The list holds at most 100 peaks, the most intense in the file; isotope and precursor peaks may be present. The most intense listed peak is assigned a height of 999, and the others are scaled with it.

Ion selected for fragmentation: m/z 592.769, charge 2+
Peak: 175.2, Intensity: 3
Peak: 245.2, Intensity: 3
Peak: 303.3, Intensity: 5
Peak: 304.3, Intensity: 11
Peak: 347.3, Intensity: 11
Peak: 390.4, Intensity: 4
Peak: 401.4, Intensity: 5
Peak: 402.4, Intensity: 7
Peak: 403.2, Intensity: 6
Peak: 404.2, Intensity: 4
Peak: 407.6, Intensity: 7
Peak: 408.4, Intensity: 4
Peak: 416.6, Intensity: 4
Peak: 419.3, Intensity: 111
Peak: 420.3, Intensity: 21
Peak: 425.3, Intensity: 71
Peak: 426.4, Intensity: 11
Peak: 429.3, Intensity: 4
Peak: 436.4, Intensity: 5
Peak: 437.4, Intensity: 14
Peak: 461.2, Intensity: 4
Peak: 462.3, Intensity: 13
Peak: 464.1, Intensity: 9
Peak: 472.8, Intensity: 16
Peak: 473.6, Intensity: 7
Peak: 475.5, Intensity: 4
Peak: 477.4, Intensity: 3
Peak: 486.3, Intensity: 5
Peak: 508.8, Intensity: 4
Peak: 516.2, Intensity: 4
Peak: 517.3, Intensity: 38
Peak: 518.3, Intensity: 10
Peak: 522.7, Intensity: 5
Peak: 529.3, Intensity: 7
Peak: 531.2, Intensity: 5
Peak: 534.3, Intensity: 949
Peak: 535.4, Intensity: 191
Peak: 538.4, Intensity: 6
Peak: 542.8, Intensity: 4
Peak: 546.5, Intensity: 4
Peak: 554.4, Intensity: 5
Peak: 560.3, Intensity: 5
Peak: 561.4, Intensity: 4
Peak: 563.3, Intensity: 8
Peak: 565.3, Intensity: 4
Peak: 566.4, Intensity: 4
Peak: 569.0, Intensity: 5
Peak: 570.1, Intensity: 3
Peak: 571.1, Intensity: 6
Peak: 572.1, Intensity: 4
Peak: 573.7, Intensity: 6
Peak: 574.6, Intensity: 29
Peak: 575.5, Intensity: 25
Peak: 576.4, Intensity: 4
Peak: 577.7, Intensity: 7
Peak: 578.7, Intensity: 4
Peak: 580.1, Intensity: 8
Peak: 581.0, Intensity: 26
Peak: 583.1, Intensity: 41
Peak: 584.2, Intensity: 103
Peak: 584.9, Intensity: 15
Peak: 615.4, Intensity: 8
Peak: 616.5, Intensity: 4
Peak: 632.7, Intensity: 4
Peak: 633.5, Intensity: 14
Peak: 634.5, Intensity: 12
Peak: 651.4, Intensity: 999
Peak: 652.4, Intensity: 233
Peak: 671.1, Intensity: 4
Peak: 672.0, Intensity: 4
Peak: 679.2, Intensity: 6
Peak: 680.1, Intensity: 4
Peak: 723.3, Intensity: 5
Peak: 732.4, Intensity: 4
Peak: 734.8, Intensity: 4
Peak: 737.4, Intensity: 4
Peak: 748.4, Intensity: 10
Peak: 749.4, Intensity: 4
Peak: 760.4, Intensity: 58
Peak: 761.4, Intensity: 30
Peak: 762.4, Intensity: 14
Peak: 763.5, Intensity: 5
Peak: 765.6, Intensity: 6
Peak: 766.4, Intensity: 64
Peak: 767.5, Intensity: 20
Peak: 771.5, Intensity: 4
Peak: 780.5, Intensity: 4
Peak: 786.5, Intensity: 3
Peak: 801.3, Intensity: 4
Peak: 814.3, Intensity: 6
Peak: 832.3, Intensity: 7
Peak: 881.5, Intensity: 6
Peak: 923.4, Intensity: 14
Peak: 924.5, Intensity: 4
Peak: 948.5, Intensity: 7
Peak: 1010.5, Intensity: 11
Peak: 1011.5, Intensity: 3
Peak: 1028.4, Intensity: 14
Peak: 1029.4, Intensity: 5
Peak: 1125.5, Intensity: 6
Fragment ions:
- y3 +YSR, 425.3
- y5 +PE, 651.4
- y6 +D, 766.4
- b3 +RFD, 419.3
- b4 +D, 534.3
- b6 +PE, 760.4
- b4-NH3, 517.3
- b3 isotope, 420.3
- y3 isotope, 426.4
- b4-NH3 isotope, 518.3
- b4 isotope, 535.4
- y5 isotope, 652.4
- b6 isotope, 761.4
- y6 isotope, 767.5
Interpretation: RFDDPEYSR
Match probability: 0.99
Elemental formula: C51H73N15O18; Calculated monoisotopic mass: 1183.5258 Da; Intensity explained: 79%; Cleavages seen: 3 of 8; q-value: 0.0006; Neutral mass: 1183.523 Da; Stretches of unproven order: R1-D3, P5-E6, Y7-R9

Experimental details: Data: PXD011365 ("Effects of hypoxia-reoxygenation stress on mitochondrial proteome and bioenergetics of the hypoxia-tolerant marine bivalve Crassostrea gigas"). The biological material was derived from Magallana gigas. Digestion of the proteins employed trypsin. Tandem mass spectra were obtained by CID. Fragments were measured at unit resolution, so match them within 0.5 m/z.